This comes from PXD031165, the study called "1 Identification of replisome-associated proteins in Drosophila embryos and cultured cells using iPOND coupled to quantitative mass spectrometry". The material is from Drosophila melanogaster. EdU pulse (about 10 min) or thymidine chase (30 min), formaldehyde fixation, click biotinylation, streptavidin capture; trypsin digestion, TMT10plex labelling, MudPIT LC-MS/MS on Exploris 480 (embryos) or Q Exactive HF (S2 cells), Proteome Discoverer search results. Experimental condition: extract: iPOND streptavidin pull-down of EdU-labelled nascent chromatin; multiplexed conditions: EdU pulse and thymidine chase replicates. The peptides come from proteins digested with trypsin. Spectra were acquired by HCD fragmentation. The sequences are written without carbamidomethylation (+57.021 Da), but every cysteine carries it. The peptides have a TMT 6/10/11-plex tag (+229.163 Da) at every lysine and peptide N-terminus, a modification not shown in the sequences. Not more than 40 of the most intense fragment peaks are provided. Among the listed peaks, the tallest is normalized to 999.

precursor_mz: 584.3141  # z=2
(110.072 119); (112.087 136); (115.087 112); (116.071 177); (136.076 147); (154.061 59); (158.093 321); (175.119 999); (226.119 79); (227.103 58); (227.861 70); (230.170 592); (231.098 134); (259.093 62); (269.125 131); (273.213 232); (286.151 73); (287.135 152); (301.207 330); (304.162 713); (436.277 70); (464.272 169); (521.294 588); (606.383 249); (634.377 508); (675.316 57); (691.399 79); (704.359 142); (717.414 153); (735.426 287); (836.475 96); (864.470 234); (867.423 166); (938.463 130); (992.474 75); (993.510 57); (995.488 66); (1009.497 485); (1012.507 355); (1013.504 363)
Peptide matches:
* AYGLTEER, 0.99
Formula: C48[13C]4H83N12[15N]O17
Theoretical neutral mass: 1166.6134 Da
Mass error: +0.2 ppm
Backbone bonds with an ion: 7 of 7
From protein: Mitochondrial proton/calcium exchanger protein (Letm1, P91927)
Taxon: Drosophila melanogaster
Measured neutral mass: 1166.614 Da
Stretches of unproven order: none
Fragment annotation: 175.119 (y1), 304.162 (y2), 230.170 (intact tag), 521.294 (b3), 634.377 (b4), 301.207 (b1), 158.093 (y1-NH3), 735.426 (b5), 606.383 (a4), 864.470 (b6), 273.213 (a1), 464.272 (b2), 867.423 (y7), 717.414 (b5-H2O), 287.135 (y2-NH3), 136.076 (Y immonium), 704.359 (y6), 112.087 (R-NH3 immonium), 231.098 (int(TE)), 836.475 (a6), 286.151 (y2-H2O), 436.277 (a2), 259.093 (int(EE)), 993.510 (b7)